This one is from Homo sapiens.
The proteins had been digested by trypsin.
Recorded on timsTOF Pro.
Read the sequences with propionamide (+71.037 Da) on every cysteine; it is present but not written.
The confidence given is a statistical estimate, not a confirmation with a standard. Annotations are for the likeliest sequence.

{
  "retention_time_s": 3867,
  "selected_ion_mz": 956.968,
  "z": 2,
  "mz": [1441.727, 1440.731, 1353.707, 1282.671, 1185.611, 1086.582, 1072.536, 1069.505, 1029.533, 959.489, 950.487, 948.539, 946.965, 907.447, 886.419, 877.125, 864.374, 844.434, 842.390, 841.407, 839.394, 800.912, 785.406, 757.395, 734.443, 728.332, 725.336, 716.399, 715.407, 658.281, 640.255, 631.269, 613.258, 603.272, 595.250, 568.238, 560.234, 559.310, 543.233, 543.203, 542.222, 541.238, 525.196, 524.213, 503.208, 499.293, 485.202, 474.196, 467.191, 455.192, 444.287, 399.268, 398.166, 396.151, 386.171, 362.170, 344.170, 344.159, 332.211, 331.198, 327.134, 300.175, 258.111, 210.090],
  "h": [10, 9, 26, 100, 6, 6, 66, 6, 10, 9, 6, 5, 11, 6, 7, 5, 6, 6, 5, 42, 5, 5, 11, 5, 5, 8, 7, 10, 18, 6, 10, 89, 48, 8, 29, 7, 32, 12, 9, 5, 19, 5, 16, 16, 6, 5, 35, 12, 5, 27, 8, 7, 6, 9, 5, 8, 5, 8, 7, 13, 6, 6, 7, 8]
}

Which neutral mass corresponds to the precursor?
1911.921 Da = 2 × (m/z − 1.00728).

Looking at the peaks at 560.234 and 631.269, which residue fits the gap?
A gap of 71.035 fits alanine (A), residue mass 71.037.

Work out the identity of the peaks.
331.198	y_3
444.287	y_4
559.310	y_5
715.407	y_7
844.434	y_8
1072.536	y_10
1185.611	y_11
1282.671	y_12
1353.707	y_13
1440.731	y_14
560.234	b_6
631.269	b_7
728.332	b_8
841.407	b_9
1069.505	b_11
327.134	b_4-H2O
455.192	b_5-H2O
542.222	b_6-H2O
543.203	b_6-NH3
613.258	b_7-H2O
603.272	a_7
344.159	internal SGAQ
1441.727	y_14 isotope

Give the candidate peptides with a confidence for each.
#1 ESGAQSAPLPMEGVDISPK	99%

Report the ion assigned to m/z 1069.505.
m/z 1069.505 is b_11: the first 11 residues (ESGAQSAPLPM), charge 1+.

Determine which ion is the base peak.
m/z 1282.671 is assigned as y_12, that is, the last 12 residues (PLPMEGVDISPK), charge 1+.